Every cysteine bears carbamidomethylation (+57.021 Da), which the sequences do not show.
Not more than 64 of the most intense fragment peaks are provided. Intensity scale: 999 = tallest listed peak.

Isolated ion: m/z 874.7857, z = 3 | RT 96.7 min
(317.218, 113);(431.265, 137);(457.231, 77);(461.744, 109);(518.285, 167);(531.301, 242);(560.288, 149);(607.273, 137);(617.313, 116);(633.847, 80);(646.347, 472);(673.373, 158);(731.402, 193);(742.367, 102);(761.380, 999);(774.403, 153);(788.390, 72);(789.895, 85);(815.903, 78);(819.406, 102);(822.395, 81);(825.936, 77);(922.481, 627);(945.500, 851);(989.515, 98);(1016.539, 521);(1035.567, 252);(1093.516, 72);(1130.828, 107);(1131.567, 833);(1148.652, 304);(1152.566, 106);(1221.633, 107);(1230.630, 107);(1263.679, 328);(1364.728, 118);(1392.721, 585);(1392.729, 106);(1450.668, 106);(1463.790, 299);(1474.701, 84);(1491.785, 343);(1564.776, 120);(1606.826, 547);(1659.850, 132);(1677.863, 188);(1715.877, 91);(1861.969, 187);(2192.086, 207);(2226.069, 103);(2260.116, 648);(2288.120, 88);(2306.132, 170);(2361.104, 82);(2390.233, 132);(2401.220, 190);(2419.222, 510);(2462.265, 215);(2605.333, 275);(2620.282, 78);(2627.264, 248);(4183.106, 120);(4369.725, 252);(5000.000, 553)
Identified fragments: 761.38 -> y7, 945.50 -> y9, 1131.57 -> y11, 922.48 -> b8, 1392.72 -> b12, 1606.83 -> b14, 1016.54 -> y10, 2419.22 -> b22, 646.35 -> y6, 1491.79 -> b13, 1263.68 -> b11, 1148.65 -> b10, 1463.79 -> a13, 1035.57 -> b9, 531.30 -> b5, 2192.09 -> b20, 2401.22 -> b22-H2O, 1677.86 -> b15, 1861.97 -> b17, 2306.13 -> b21, 518.29 -> b9++, 673.37 -> int(PAPFFL), 560.29 -> int(PAPFF), 431.27 -> y4, 1659.85 -> b15-H2O, 1364.73 -> a12, 317.22 -> y3, 461.74 -> b8++, 1230.63 -> y12, 2288.12 -> b21-H2O, 1474.70 -> y14, 457.23 -> int(LDEV)
What it could be:
1. SFKPAPFFLLDEVDAALDNTNIGK	99%
Calculated monoisotopic mass: 2621.3377 Da
Precursor error: -0.9 ppm
Intensity explained: 67%
Backbone bonds with an ion: 14 of 23
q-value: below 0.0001
Neutral mass: 2621.335 Da

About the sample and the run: Biological source: Adineta vaga. Sample conditions: material: whole animal soluble protein extract. Protein digestion was performed with trypsin. For these measurements the instrument was timsTOF Pro.